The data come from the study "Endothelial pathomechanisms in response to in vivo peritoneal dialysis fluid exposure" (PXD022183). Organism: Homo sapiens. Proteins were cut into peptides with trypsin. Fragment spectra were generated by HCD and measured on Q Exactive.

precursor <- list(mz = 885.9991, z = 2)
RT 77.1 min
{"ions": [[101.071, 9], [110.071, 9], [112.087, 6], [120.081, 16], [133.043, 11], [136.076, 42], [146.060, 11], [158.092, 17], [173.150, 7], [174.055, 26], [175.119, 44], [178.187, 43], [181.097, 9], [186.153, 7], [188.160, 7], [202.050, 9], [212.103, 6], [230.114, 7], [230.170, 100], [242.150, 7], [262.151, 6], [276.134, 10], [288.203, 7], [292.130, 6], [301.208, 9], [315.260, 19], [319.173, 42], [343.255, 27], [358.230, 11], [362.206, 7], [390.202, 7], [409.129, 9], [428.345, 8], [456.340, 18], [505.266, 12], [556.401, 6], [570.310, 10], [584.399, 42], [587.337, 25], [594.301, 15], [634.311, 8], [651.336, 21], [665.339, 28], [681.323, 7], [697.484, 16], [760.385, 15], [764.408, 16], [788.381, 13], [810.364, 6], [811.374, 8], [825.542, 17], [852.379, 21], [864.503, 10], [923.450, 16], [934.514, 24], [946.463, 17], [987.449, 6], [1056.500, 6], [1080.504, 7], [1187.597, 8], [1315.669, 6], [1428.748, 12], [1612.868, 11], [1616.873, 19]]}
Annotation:
* 101.071 = immonium Q
* 112.087 = immonium R-NH3
* 158.092 = y1-NH3
* 175.119 = y1
* 230.170 = cleaved tag
* 315.260 = a1
* 319.173 = y3
* 343.255 = b1
* 428.345 = a2
* 456.340 = b2
* 556.401 = a3
* 584.399 = b3
* 594.301 = y11(2+)
* 697.484 = b4
* 825.542 = b5
* 946.463 = y9
* 1187.597 = y11
* 1315.669 = y12
* 1428.748 = y13
Best match: [TMT6plex]-LLQIQPTQVSDSGR
Reliability: secure
Mods: a TMT 6/10/11-plex tag on the N-terminus; Bond coverage: 7 of 13; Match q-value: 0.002; Source protein: Hemicentin-2 (HMCN2, Q8NDA2); Location: 2703-2716; Organism: Homo sapiens; Observed mass: 1769.984 Da; Order not shown by the fragments: P6-D11, S12-G13